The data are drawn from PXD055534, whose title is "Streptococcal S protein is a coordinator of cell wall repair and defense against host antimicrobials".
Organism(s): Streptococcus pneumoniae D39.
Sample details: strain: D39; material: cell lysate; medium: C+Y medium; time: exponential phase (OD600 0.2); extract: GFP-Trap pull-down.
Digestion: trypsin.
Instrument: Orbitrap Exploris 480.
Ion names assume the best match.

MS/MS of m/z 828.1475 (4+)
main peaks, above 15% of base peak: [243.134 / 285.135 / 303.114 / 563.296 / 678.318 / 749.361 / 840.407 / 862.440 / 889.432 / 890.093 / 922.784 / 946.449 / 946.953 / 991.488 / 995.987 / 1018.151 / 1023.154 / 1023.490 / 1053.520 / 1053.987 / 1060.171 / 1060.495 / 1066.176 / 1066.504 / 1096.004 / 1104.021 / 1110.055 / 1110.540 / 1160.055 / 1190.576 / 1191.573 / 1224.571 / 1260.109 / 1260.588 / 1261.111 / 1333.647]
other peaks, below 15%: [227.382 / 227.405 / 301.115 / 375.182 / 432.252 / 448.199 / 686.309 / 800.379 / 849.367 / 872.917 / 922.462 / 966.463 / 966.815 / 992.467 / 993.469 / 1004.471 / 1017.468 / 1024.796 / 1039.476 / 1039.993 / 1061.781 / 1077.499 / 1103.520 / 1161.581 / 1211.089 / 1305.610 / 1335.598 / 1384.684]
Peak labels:
y3 432.25
y4 563.30
y5 678.32
y6 749.36
y6^2 375.18
y7 862.44
y8 991.49
y10 1190.58
y11 1305.61
y15^2 872.92
y16^2 946.45
y17^2 995.99
y18^2 1053.52
y19^2 1110.06
y20^2 1191.57
y21^2 1260.11
y21^3 840.41
y22^2 1333.65
y22^3 889.43
y23^3 922.46
y26^3 1023.15
y27^3 1066.18
b2 243.13
b18^2 1060.50
b19^2 1096.00
b20^2 1160.06
b21^2 1224.57
internal FH 285.14
internal EGN 301.12
internal GNM 303.11
internal FHY 448.20
y16^2+i 946.95
y26^3+i 1023.49
y27^3+i 1066.50
Candidate peptides:
1. IEGNMVFHYLDVFGRPEDAQEIADMKER [0.99]
Mods: none | Share of listed intensity explained: 69% | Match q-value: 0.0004 | From protein: Tryptophan--tRNA ligase (trpS, P67595) | Position in protein: 242-269 | Residues the ladder does not order: G3-M5, G14-E17, K26-R28